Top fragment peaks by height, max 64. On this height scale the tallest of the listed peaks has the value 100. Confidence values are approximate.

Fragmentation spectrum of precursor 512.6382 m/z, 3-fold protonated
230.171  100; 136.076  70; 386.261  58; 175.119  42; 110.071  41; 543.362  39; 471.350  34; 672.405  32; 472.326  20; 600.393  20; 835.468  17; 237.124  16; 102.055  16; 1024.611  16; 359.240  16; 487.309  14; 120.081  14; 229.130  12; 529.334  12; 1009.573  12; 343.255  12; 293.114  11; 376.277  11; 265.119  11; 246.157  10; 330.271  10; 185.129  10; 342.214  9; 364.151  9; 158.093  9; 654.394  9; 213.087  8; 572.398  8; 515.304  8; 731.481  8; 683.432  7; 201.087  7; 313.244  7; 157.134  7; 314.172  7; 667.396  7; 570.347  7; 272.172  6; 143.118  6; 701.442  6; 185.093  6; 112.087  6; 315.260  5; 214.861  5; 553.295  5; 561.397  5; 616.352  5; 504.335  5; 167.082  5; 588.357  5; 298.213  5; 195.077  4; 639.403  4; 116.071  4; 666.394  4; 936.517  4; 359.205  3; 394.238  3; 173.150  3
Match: LK[TMT6plex]ETYEALLAR
Est. probability: 0.99
Not ruled out: -
Molecular formula: C67[13C]4H119N16[15N]O20
Precursor mass error: +0.4 ppm
Matched intensity: 66%
Bonds covered: 9 of 10
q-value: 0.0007
Protein match: Structural maintenance of chromosomes protein 2 (SMC2, O95347)
Organism: Homo sapiens
Residues whose order the peaks leave open: L1-K2
Assigned peaks:
- 175.119: y1
- 246.157: y2
- 359.240: y3
- 472.326: y4
- 543.362: y5
- 672.405: y6
- 835.468: y7
- 936.517: y8
- 471.350: b2
- 600.393: b3
- 701.442: b4
- 158.093: y1-NH3
- 229.130: y2-NH3
- 342.214: y3-NH3
- 654.394: y6-H2O
- 683.432: b4-H2O
- 572.398: a3
- 157.134: internal AL-CO
- 185.129: internal AL
- 201.087: internal EA
- 237.124: internal TY-CO
- 265.119: internal TY
- 293.114: internal YE
- 298.213: internal ALL
- 314.172: internal EAL
- 364.151: internal YEA
- 487.309: internal K[TMT6plex]E
- 570.347: internal K[TMT6plex]ET-H2O
- 588.357: internal K[TMT6plex]ET
- 102.055: immonium E
- 112.087: immonium R-NH3
- 136.076: immonium Y
- 230.171: cleaved tag

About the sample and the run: The sample was prepared from Homo sapiens. Digested with trypsin. Mass spectrometer: Q Exactive HF-X. Processing: isotope clusters collapsed and converted to charge 1; other peaks left as measured.